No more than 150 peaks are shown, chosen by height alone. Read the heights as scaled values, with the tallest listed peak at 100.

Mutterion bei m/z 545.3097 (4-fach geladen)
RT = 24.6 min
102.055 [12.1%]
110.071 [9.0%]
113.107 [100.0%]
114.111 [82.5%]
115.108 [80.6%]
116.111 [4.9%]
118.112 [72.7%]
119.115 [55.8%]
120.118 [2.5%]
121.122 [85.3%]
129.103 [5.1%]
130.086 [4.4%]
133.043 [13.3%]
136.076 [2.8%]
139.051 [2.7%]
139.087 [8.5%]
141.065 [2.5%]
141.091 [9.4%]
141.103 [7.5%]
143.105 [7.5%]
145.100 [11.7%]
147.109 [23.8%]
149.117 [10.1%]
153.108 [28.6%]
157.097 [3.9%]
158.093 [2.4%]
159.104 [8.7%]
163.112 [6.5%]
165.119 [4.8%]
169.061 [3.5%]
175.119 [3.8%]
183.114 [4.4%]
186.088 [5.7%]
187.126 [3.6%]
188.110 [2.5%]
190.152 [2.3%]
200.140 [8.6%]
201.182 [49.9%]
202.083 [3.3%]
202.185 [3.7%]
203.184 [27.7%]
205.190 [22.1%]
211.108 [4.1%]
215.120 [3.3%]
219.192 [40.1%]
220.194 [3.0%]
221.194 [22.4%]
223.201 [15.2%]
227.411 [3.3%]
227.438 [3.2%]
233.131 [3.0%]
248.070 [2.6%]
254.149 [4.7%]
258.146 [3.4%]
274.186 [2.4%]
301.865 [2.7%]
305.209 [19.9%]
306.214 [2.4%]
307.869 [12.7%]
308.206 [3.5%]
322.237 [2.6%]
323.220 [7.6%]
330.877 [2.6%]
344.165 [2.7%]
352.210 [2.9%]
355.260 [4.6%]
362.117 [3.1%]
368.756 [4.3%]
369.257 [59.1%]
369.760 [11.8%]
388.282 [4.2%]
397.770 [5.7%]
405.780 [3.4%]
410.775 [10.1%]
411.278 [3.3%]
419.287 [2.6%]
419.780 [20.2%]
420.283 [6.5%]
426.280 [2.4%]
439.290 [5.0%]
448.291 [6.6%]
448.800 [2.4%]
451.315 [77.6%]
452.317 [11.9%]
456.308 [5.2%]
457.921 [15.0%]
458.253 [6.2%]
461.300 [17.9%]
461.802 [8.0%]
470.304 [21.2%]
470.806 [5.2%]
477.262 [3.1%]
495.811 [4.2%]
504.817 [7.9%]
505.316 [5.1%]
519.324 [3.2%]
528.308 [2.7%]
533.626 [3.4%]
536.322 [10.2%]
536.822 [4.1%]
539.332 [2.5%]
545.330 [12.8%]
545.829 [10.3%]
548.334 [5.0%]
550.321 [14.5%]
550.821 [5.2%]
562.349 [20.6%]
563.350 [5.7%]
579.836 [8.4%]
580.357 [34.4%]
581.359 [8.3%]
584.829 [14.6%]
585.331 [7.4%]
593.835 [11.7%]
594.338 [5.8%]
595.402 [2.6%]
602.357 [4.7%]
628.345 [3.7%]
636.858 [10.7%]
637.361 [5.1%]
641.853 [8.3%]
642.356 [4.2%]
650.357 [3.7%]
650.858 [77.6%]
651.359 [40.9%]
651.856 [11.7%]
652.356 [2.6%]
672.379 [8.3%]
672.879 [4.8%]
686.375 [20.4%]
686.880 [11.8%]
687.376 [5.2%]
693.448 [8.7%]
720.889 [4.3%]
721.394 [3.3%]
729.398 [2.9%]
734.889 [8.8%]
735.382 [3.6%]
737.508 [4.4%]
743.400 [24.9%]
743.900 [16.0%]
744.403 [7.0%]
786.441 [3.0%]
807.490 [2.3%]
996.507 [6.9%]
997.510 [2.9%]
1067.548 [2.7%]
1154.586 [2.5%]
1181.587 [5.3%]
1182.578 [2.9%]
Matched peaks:
ion	m/z
imm. E	102.055
reporter ion	113.107
reporter ion	114.111
reporter ion	115.108
reporter ion	116.111
reporter ion	118.112
reporter ion	119.115
reporter ion	120.118
reporter ion	121.122
imm. C(cam)	133.043
NA-CO internal	158.093
NA internal	186.088
C[Carbamidomethyl]S internal	248.070
whole tag	305.209
whole tag isotope	306.214
b1++	369.257
b1++ isotope	369.760
b2-H2O++	410.775
b2-H2O++ isotope	411.278
b2++	419.780
b2++ isotope	420.283
y1	451.315
y1 isotope	452.317
b3-H2O++	461.300
b3-H2O++ isotope	461.802
b3++	470.304
b3++ isotope	470.806
b4++	550.321
b4++ isotope	550.821
y2-H2O	562.349
y2-H2O isotope	563.350
y2	580.357
y2 isotope	581.359
b5-H2O++	584.829
b5-H2O++ isotope	585.331
b5++	593.835
b5++ isotope	594.338
b6-H2O++	641.853
b6-H2O++ isotope	642.356
b6++	650.858
b6++ isotope	651.359
b6++ 2nd isotope	651.856
b6++ 3rd isotope	652.356
b7++	686.375
b7++ isotope	686.880
b7++ 2nd isotope	687.376
b8-NH3++	734.889
b1	737.508
b8++	743.400
b8++ isotope	743.900
b8++ 2nd isotope	744.403
y4	807.490
First choice: [iTRAQ8plex]-K[iTRAQ8plex]TTC[Carbamidomethyl]SNANLEK[iTRAQ8plex]
Certainty: very high
PTMs: an iTRAQ 8-plex tag on the N-terminus, an iTRAQ 8-plex tag on K1, carbamidomethylation on C4 and an iTRAQ 8-plex tag on K11
Calculated monoisotopic mass: 2177.2242 Da
Mass error: -6.7 ppm
Intensity explained: 63%
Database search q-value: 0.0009
Precursor neutral mass: 2177.210 Da
Order not fixed by the main ion series: none

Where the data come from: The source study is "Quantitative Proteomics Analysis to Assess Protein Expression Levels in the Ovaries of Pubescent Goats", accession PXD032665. Species sampled: Capra hircus. Experimental condition: strain: Anhui white goat; material: ovary; itraq mix: prepubertal and pubertal ovaries. Digestion of the proteins employed trypsin. Acquired on Q Exactive HF.